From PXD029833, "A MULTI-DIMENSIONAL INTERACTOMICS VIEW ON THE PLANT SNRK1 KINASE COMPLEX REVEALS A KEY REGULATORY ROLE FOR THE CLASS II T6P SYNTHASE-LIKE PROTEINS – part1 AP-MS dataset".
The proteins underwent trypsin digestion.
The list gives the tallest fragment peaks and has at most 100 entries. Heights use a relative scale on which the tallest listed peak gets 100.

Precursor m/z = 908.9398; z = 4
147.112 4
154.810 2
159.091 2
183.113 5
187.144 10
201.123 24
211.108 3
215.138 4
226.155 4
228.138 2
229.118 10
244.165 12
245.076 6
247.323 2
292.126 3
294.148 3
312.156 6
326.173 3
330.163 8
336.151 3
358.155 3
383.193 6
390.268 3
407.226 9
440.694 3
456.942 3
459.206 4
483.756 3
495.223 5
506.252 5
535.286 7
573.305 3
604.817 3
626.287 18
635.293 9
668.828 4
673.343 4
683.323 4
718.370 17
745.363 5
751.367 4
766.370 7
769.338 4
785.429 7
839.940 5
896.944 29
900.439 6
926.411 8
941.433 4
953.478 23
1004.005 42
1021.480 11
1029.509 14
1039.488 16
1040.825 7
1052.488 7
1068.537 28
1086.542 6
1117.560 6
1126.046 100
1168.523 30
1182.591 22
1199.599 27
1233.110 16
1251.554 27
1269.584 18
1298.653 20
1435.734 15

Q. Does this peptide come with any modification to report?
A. Yes, it bears carbamidomethylation on C8.

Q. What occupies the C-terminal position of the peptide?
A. K = lysine.

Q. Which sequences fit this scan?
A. EVTALHDC[Carbamidomethyl]LETIDETLDELHVAVEDLHQYPK (confidence 99%)

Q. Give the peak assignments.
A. 1126.046 y19^2; 1004.005 y17^2; 1168.523 b10; 896.944 y15^2; 1068.537 y18^2; 1199.599 y10; 1251.554 b11-18; 201.123 a2; 953.478 y16^2; 1182.591 y20^2; 1298.653 y11; 1269.584 b11; 626.287 b11-18^2; 718.370 y12^2; 1039.488 b9; 1233.110 y21^2; 1435.734 y12; 1029.509 y8; 244.165 y2; 1021.480 b9-18; 187.144 internal TI-28; 229.118 b2; 407.226 y3; 635.293 b11^2; 330.163 b3; 926.411 b8; 785.429 y6; 766.370 b7; 535.286 y4; 245.076 internal DE; 383.193 b4-18; 312.156 b3-18; 506.252 y8-18^2; 215.138 internal TI; 147.112 y1; 226.155 y2-18; 459.206 internal ETID; 326.173 b6^2; 211.108 b2-18

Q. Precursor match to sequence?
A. From the calculated m/z, 908.9411, an error of -1.4 ppm follows.

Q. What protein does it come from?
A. Pectinesterase 2 (PME2, Q42534), residues 126 to 156; number of other genes with the same peptide: 2.

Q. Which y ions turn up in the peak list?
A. y1, y2, y3, y4, y6, y8, y10, y11, y12, y15, y16, y17, y18, y19, y20 and y21.